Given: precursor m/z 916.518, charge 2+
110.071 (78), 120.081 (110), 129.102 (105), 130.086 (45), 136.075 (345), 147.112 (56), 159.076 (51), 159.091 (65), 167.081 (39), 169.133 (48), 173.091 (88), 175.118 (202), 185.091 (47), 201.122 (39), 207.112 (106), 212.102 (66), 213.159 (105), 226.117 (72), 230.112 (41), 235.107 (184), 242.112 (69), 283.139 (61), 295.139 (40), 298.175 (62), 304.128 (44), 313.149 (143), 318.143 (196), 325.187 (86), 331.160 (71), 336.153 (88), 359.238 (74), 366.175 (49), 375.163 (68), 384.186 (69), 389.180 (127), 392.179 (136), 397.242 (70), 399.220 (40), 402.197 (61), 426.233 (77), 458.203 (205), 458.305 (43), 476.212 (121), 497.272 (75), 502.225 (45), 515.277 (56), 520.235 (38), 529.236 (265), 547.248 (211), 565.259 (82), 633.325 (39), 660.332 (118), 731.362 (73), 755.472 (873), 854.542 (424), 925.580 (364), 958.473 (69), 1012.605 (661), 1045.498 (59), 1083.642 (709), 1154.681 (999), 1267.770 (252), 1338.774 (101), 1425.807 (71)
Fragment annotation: 136.08 is imm(Y), 159.08 is AS internal, 167.08 is PS-H2O internal, 173.09 is AT internal, 175.12 is y1+, 185.09 is PS internal, 201.12 is SL internal, 207.11 is a2+, 212.10 is ASA-H2O internal, 213.16 is LV internal, 230.11 is ASA internal, 235.11 is b2+, 298.18 is PSL internal, 318.14 is b3-H2O+, 331.16 is ATAS internal, 336.15 is b3+, 359.24 is y3+, 389.18 is b4-H2O+, 397.24 is VPSL internal, 458.31 is y4+, 476.21 is b5-H2O+, 547.25 is b6-H2O+, 565.26 is b6+, 660.33 is b7-H2O+, 731.36 is b8-H2O+, 755.47 is y7+, 854.54 is y8+, 925.58 is y9+, 1012.61 is y10+, 1083.64 is y11+, 1154.68 is y12+, 1267.77 is y13+
Best candidate: YATASAIAASAVPSLVLAR
Match confidence: 99%
Modified residues: none
Formula: C82H138N22O25
Intensity explained: 73%
Bonds covered: 12 of 18
Protein: L2 (DASC09_023710, A0AAV5QK44)
Protein positions: 121-139
Precursor neutral mass: 1831.021 Da

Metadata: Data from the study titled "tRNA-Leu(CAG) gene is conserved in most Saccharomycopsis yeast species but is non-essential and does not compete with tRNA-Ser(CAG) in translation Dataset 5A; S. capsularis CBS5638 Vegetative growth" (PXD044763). The sample originates from Saccharomycopsis capsularis. The sample: strain: CBS5638; material: cells; time: 3 days (vegetative growth); medium: YPD agar. Protease for the digest: trypsin. Instrument for these spectra: Q Exactive. The software merged each recognised isotope cluster into one peak at charge 1.